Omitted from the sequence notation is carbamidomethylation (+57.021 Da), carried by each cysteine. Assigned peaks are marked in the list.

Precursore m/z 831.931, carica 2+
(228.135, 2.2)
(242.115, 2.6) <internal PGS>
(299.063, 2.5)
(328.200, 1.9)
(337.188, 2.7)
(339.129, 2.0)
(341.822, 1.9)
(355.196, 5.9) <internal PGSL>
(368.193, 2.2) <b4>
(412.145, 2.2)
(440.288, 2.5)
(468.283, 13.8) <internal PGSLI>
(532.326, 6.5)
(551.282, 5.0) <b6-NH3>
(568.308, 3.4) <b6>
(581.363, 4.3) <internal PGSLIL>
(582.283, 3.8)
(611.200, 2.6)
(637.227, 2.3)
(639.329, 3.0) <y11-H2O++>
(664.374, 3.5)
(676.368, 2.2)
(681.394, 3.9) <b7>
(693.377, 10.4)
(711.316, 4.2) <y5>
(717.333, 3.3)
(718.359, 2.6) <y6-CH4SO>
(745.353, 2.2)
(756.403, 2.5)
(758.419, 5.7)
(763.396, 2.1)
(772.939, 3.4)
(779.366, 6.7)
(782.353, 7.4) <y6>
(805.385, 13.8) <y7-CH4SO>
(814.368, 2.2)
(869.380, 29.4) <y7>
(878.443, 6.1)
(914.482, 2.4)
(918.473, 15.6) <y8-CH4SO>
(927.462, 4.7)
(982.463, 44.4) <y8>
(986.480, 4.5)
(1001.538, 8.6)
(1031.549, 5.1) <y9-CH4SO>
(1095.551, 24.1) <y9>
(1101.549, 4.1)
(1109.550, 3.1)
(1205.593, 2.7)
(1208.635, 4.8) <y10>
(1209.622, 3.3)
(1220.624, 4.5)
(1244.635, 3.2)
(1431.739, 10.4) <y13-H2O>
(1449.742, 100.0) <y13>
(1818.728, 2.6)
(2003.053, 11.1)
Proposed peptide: VNPGSLILSAEM[Oxidation]M[Oxidation]LR
Assignment confidence: confident
Modified residues: oxidation on M12 and oxidation on M13
Chemical formula: C70H123N19O23S2
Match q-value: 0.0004
Protein match: Isocitrate dehydrogenase [NADP] (icd, Q02NB5)
Species: Pseudomonas aeruginosa
Observed mass: 1661.847 Da
Order taken from the database: V1-N2, P3-G4, E11-R15

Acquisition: Derived from Pseudomonas aeruginosa BWHPSA046. Sample conditions: strain: PAO1; material: total cell lysate; extract: streptavidin enrichment of desthiobiotin-clicked proteins. The proteins had been digested by trypsin. Instrument: Q Exactive Plus. Processing: isotope clusters collapsed and converted to charge 1; other peaks left as measured.